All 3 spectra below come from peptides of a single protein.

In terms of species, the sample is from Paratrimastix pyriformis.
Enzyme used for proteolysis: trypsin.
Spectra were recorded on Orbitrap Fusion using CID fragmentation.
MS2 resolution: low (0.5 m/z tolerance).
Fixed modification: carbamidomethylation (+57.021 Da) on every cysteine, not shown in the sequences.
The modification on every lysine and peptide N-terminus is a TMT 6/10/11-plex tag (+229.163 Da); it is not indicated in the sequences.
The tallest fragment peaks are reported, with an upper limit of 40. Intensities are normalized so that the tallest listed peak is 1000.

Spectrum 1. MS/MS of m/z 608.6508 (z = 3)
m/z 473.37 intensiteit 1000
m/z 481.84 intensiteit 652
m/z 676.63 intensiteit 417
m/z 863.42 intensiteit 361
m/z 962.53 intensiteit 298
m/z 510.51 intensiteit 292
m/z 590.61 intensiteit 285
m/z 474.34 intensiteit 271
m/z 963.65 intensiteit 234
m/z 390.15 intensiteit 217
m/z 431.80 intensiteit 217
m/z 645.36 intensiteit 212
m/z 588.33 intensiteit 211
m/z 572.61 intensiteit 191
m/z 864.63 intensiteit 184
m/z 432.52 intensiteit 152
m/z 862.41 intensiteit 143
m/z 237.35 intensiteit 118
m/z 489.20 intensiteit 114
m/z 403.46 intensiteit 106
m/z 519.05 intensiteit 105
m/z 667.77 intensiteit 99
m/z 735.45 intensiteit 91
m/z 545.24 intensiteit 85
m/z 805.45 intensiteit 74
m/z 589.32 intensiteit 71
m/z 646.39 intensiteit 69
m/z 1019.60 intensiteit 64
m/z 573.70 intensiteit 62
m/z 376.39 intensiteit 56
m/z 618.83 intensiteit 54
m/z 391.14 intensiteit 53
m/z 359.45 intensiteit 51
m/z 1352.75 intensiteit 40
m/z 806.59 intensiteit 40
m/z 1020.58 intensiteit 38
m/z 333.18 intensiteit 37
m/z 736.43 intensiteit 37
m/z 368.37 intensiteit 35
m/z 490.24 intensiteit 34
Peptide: GEATFQVGCGDPK - 99%
Peak assignments: {"237.35": "y2 2+", "368.37": "b5 2+", "376.39": "y1", "403.46": "y5 2+", "431.80": "y6 2+", "432.52": "b6 2+", "473.37": "y2", "474.34": "y2 isotope", "510.51": "b8 2+", "545.24": "y8 2+", "588.33": "y3 or b4", "590.61": "b9 2+", "645.36": "y4", "646.39": "y4 isotope", "667.77": "b11-H2O 2+ or b11-NH3 2+", "676.63": "b11 2+", "735.45": "b5", "736.43": "b5 isotope", "805.45": "y5", "806.59": "y5 isotope", "862.41": "y6", "863.42": "b6", "962.53": "b7", "963.65": "b7 isotope", "1019.60": "b8", "1020.58": "b8 isotope"}

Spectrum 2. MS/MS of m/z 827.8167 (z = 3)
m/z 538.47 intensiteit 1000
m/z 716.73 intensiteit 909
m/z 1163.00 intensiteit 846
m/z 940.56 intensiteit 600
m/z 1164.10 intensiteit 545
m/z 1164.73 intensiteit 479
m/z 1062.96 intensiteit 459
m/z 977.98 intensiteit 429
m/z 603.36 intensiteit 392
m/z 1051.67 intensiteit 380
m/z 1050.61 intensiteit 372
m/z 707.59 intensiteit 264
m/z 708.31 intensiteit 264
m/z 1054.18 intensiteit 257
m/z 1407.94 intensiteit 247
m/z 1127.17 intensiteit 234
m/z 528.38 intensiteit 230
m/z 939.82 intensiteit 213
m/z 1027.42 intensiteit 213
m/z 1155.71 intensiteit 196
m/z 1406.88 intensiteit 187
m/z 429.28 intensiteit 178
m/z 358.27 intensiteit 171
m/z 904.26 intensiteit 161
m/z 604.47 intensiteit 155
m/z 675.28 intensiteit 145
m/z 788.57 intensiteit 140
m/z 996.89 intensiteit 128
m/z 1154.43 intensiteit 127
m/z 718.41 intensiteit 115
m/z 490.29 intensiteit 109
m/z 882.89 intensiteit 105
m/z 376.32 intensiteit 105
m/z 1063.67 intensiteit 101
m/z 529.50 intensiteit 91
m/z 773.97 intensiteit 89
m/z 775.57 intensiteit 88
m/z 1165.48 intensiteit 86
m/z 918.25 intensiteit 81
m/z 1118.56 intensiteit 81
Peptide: QAVFLFDQLDKDINK - 99%
Peak assignments: {"358.27": "b1", "376.32": "y1", "429.28": "b2", "490.29": "y2", "528.38": "b3", "529.50": "b3 isotope", "538.47": "y5 2+", "603.36": "y3", "604.47": "y3 isotope", "675.28": "b4", "707.59": "y8-H2O 2+", "716.73": "y8 2+", "718.41": "y4", "773.97": "y9 2+", "788.57": "b5", "882.89": "b11 2+", "904.26": "y11 2+", "977.98": "y12 2+", "996.89": "b13 2+", "1027.42": "y13 2+", "1050.61": "b7", "1062.96": "y14 2+", "1406.88": "b10"}

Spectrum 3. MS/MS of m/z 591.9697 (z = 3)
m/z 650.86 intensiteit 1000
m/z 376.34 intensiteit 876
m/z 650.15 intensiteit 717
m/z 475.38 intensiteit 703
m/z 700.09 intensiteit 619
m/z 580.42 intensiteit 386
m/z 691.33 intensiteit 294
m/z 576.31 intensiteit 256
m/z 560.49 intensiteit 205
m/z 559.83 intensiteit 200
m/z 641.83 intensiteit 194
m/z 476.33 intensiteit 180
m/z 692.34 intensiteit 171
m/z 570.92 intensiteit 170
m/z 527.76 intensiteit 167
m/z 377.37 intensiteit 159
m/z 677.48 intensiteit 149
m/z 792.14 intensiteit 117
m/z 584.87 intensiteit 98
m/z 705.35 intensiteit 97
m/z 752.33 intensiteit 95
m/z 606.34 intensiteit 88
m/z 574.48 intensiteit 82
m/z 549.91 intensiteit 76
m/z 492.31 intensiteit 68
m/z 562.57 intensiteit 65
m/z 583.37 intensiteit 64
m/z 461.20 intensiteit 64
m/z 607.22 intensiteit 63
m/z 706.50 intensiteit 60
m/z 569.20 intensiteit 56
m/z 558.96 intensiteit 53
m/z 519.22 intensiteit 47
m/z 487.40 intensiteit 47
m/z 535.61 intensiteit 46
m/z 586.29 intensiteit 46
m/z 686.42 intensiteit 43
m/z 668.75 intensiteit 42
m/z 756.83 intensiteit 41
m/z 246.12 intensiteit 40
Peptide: FDVNSM[+15.9949]DNMVK - 98%
Peak assignments: {"376.34": "y1", "461.20": "b6-H2O 2+", "475.38": "y2", "476.33": "y2 isotope", "492.31": "b2", "527.76": "b7 2+", "535.61": "y7 2+", "583.37": "y8-H2O 2+", "584.87": "b8 2+", "586.29": "prec-H2O 3+", "606.34": "y3", "650.15": "b9 2+", "677.48": "a4", "700.09": "b10 2+", "705.35": "b4"}

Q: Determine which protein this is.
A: Nucleolar protein 56 (PAPYR_10545, A0ABQ8UBD6).

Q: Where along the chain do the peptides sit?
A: GEATFQVGCGDPK (902-914), FDVNSMDNMVK (974-984), QAVFLFDQLDKDINK (985-999).

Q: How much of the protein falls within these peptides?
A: Sequence coverage: 39/1322 residues, 3%.